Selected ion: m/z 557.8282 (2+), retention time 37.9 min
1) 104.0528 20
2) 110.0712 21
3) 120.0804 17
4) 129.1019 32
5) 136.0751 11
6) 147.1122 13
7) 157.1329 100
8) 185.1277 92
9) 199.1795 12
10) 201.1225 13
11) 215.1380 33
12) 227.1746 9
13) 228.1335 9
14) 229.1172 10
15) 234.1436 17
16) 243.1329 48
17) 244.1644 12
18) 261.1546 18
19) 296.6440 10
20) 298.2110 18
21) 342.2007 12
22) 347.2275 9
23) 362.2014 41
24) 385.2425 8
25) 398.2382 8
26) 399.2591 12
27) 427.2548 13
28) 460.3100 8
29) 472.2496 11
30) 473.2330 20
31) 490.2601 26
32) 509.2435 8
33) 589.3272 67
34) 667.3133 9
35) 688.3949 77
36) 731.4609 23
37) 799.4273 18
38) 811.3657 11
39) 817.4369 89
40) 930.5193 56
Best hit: ALLEVVQTGGK (confident, 99%)
PTMs: none
Monoisotopic mass: 1113.6394 Da
Mass error: +2.2 ppm
Intensity explained: 82%
Cleavages seen: 8 of 10
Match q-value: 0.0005
Precursor neutral mass: 1113.642 Da
Stretches of unproven order: A1-L2
Peak assignments: 147.1122 y1, 261.1546 y3, 362.2014 y4, 490.2601 y5, 589.3272 y6, 688.3949 y7, 817.4369 y8, 930.5193 y9, 185.1277 b2, 298.2110 b3, 427.2548 b4, 129.1019 y1-H2O, 472.2496 y5-H2O, 473.2330 y5-NH3, 799.4273 y8-H2O, 157.1329 a2, 399.2591 a4, 199.1795 int(LL-CO), 201.1225 int(EV-CO), 215.1380 int(LE-CO), 227.1746 int(LL), 228.1335 int(VQ), 229.1172 int(EV), 243.1329 int(LE), 342.2007 int(LEV)

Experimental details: Sample organism: Actinia fragacea. Proteins were digested with trypsin. Mass spectrometer used: Q Exactive HF.